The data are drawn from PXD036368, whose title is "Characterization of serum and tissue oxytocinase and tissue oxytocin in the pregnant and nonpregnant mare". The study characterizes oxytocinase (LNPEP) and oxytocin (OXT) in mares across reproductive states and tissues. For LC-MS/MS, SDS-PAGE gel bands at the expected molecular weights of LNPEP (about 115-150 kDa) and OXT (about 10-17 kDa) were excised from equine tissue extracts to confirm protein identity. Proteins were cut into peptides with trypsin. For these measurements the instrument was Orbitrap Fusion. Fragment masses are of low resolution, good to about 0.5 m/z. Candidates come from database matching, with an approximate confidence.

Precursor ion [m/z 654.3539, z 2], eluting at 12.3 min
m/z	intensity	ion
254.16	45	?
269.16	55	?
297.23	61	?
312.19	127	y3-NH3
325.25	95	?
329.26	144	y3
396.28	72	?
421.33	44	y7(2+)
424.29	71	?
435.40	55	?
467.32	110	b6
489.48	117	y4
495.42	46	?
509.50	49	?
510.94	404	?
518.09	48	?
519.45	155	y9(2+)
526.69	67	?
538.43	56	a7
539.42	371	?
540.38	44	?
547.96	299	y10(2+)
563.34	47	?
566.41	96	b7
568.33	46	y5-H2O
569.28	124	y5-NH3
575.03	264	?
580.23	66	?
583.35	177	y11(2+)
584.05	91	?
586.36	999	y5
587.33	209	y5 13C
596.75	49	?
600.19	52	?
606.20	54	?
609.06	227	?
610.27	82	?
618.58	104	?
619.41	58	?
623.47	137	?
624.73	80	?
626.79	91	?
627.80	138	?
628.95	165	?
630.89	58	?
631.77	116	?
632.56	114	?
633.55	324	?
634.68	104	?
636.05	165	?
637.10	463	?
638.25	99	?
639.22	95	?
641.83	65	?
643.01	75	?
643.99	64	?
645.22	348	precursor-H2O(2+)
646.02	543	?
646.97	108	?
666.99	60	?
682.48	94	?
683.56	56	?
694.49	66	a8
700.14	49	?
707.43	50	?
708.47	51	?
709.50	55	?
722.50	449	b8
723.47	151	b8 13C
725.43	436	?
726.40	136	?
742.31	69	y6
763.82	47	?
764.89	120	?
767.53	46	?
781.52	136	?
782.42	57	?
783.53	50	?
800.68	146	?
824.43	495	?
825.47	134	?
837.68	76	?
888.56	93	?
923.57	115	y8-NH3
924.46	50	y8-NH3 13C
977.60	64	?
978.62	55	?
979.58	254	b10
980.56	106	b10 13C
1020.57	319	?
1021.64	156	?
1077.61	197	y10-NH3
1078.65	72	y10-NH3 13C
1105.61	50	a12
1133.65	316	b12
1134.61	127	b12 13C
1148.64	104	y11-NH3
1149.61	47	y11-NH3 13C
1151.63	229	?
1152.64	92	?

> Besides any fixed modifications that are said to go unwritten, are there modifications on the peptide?
Yes, report carbamidomethylation on C10.

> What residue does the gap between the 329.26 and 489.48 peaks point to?
A difference of 160.22 is observed; it matches cysteine (C) with carbamidomethylation, residue mass 160.03.

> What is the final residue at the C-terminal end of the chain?
R, that is, arginine.

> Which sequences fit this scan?
AAAGPVVRPC[+57.0215]PGR
P(correct): 99%
Runners-up: -